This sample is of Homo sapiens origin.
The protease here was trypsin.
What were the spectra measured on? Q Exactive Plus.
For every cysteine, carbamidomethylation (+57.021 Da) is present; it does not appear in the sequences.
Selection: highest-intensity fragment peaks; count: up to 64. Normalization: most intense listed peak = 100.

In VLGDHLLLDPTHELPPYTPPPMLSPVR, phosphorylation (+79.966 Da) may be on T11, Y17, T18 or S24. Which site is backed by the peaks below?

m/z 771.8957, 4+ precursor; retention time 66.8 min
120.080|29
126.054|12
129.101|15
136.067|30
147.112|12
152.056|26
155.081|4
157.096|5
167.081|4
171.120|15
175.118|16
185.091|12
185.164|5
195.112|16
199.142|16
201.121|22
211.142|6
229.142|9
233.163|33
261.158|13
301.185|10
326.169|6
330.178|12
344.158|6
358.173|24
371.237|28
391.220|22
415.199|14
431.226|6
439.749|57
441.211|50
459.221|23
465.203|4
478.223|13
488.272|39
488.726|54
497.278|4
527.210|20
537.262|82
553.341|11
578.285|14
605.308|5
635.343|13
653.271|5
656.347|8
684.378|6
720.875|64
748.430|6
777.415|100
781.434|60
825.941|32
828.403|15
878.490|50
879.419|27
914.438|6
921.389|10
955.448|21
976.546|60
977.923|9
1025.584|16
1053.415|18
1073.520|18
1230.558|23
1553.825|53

Modification at S24 explains y9++ at 537.262, y7 at 879.419 and y9 at 1073.520; modification at T18 does not. S24 accounts for y9++ at 537.262, y7 at 879.419 and y9 at 1073.520, which Y17 cannot do. y9++ at 537.262, b13++ at 720.875 and b14++ at 777.415: consistent with S24, not with T11. The residue carrying it is S24: VLGDHLLLDPTHELPPYTPPPMLS[Phospho]PVR.

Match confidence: very strong, 98%
Ion assignments: 777.415 (b14++) | 537.262 (y9++) | 720.875 (b13++) | 976.546 (b9) | 781.434 (y7-H3PO4) | 439.749 (y8-H3PO4++) | 1553.825 (b14) | 878.490 (y8-H3PO4) | 488.272 (y9-H3PO4++) | 825.941 (b15++) | 371.237 (y3) | 879.419 (y7) | 358.173 (internal-PPY) | 459.221 (internal-PPYT) | 391.220 (y7-H3PO4++) | 1073.520 (y9) | 175.118 (y1) | 195.112 (internal-PP) | 635.343 (b6) | 553.341 (y5-H3PO4) | 656.347 (b12++) | 748.430 (b7) | 684.378 (y6-H3PO4) | 326.169 (internal-LDP) | 211.142 (internal-LP) | 185.164 (a2) | 465.203 (internal-PTHE)